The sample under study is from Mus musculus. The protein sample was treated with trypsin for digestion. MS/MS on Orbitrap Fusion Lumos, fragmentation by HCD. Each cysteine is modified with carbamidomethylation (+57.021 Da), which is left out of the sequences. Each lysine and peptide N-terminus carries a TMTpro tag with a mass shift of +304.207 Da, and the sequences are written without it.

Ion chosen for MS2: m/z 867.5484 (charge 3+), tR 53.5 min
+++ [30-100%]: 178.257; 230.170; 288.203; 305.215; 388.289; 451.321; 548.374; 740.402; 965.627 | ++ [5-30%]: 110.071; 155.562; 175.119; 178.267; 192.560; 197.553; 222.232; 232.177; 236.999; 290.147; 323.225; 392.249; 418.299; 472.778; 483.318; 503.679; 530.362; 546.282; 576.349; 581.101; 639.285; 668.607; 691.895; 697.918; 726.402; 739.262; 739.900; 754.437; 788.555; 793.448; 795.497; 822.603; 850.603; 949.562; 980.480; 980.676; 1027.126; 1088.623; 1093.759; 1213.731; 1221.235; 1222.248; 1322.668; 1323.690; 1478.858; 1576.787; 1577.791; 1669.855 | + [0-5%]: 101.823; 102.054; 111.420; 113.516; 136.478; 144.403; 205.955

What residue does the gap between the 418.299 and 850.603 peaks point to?
Gap: 432.304 | Match: lysine (K) with a TMTpro tag | Residue mass: 432.302

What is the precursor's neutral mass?
The neutral mass is 2599.623 Da, from (m/z − 1.00728) × 3.

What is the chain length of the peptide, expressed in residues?
12 residues.

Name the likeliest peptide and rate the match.
LKN(deam)GELENIKPK (near certain, 99%)

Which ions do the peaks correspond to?
mz,ion
102.054,imm(E)
305.215,tag ion
418.299,b1
451.321,y1
483.318,b3++
530.362,y2-H2O
548.374,y2
576.349,b5++
754.437,b8++
822.603,a2
850.603,b2
965.627,b3
980.676,y3
1027.126,b10++
1093.759,y4

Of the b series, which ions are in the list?
b1, b2, b3, b5, b8 and b10.